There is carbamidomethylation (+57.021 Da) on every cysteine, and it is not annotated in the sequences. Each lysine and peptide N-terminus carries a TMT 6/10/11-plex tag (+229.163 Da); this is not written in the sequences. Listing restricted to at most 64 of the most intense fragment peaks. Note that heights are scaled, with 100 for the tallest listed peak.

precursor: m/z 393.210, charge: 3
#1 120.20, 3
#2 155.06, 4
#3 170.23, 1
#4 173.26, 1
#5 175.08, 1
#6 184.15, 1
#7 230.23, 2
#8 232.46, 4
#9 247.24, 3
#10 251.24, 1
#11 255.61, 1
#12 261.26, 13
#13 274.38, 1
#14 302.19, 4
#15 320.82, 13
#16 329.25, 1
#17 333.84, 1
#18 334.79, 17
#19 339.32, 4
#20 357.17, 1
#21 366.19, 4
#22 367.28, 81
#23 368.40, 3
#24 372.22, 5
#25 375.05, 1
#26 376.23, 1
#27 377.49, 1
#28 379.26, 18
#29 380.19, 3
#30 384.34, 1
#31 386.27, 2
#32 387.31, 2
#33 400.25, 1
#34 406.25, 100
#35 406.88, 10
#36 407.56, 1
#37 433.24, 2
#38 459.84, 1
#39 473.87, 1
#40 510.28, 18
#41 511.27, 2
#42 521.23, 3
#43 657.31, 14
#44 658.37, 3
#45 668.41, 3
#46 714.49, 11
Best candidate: HPGFMFGR
ID confidence: secure
Alternative assignments: -
Modifications: only the fixed ones
Calculated mass: 1176.6065 Da
Backbone bonds with an ion: 5 of 7
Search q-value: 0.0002
Protein: Smad nuclear-interacting protein 1 (PAPYR_4393, A0ABQ8UNQ1)
Position in protein: 79-86
Organism: Paratrimastix pyriformis
Residues whose order the peaks leave open: F6-R8
Peak assignments: 120.20 F immonium, 261.26 b3^2+, 320.82 y5-NH3^2+, 334.79 b4^2+, 339.32 a1, 367.28 b1, 368.40 b1 M+1, 379.26 y3, 380.19 y3 M+1, 406.25 y7^2+, 510.28 y4, 511.27 y4 M+1, 521.23 b3, 657.31 y5, 658.37 y5 M+1, 668.41 b4, 714.49 y6

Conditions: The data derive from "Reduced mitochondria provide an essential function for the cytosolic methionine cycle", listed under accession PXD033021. Species: Paratrimastix pyriformis. Sample conditions: material: cells; tmt channels: differential centrifugation subcellular fractions (LOPIT). Proteins were proteolysed with trypsin. These are CID spectra acquired on Orbitrap Fusion. MS2 resolution: low (0.5 m/z tolerance).